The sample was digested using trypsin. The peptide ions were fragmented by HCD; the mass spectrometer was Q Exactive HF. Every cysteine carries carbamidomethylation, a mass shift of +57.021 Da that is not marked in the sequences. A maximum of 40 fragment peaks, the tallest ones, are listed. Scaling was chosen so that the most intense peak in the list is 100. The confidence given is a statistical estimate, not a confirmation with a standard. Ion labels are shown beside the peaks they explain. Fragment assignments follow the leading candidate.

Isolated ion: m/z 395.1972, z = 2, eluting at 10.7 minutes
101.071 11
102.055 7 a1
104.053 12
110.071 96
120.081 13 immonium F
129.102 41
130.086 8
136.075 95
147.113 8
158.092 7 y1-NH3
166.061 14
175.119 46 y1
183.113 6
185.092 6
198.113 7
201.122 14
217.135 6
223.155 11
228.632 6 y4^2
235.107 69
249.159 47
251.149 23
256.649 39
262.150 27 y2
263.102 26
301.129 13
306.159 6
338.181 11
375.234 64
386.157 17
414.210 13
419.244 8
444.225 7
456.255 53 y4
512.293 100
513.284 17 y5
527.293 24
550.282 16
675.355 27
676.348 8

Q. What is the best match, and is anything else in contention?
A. EFGPPSR [highly likely, 95%]

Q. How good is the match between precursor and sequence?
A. The theoretical m/z is 395.1981, which gives an error of -2.3 ppm.

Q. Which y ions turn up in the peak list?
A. y1, y2, y4 and y5.

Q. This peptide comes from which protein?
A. Kinesin-like protein KIF2A (Kif2a, P28740), residues 147 to 153.

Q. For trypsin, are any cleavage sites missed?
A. Missed sites: 0.